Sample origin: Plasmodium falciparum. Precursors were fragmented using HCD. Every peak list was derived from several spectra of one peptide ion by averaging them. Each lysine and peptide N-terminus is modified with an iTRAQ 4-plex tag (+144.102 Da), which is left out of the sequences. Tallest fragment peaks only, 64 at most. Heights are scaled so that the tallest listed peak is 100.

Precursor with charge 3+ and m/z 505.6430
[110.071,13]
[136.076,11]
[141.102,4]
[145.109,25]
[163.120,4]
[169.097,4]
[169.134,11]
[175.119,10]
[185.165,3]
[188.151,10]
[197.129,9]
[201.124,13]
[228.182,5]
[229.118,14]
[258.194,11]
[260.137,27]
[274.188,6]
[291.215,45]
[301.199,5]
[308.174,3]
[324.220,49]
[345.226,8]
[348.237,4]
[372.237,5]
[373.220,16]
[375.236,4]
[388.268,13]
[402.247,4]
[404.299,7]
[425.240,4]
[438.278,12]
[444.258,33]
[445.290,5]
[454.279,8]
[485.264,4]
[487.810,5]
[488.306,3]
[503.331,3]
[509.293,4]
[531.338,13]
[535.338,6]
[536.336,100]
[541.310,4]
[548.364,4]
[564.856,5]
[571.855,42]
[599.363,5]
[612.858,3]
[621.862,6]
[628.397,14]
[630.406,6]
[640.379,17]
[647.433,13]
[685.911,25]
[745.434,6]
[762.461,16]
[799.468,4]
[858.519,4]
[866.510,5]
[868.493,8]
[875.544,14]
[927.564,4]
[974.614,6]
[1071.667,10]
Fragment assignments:
y1 +K 291.215
y3 +TR 548.364
y4 +V 647.433
y4^2+ 324.220
y5 +D 762.461
y6 +I 875.544
y6^2+ 438.278
y7 +V 974.614
y7^2+ 487.810
y8 +P 1071.667
y8^2+ 536.336
y9^2+ +A 571.855
y10^2+ +I 628.397
b1 +D 260.137
b2 +I 373.220
b3 +A 444.258
b4 +P 541.310
b5 +V 640.379
b7 +ID 868.493
b10^2+ +VTR 612.858
y1-NH3 274.188
y3-NH3 531.338
y4-NH3 630.406
y5-NH3 745.434
y6-NH3 858.519
a2 345.226
internal-AP-CO 141.102
internal-AP 169.097
internal-PV-CO 169.134
internal-PV 197.129
internal-VT 201.124
internal-ID 229.118
internal-PVID 425.240
cleaved tag 145.109
y7^2+ isotope 488.306
Call: DIAPVIDVTRK (prob. 99%)
Molecular formula: C62[13C]6H119N17[15N]2O19
Monoisotopic mass: 1513.9072 Da
Bond coverage: 9 of 10
Order taken from the database: T9-R10